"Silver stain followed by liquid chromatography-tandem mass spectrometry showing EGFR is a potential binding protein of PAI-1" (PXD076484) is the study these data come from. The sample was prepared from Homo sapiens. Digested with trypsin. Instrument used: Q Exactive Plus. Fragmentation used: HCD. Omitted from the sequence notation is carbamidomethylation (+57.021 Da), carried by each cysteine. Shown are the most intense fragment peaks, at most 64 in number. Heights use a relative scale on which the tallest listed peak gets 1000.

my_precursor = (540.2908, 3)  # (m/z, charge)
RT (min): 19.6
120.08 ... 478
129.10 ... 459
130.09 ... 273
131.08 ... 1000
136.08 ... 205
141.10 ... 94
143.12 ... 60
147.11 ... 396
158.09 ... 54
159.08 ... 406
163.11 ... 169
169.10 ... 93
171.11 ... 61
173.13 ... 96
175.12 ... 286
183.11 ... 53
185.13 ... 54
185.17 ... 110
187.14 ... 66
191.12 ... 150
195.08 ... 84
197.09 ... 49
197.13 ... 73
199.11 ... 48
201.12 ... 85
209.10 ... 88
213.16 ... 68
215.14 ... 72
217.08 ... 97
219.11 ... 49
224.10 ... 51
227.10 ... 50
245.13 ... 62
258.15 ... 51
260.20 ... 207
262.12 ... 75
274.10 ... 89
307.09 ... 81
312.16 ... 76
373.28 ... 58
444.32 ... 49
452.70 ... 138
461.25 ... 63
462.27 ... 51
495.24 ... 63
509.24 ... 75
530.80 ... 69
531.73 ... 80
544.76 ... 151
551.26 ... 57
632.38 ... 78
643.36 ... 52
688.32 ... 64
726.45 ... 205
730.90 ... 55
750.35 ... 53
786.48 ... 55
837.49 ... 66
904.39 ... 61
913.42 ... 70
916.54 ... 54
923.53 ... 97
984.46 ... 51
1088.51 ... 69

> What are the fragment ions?
y1 +K 147.11
y2 +L 260.20
y3 +L 373.28
y3++ 187.14
y4 +A 444.32
y7 +NDI 786.48
y8 +H 923.53
y8++ 462.27
y9++ +H 530.80
y13++ 730.90
b2 +SA 159.08
b3 +D 274.10
b10++ 531.73
y1-H2O 129.10
y1-NH3 130.09
a2 131.08

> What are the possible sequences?
SADTLAHHNDIALLK
Conf.: 0.99

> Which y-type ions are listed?
y1, y2, y3, y4, y7, y8, y9 and y13.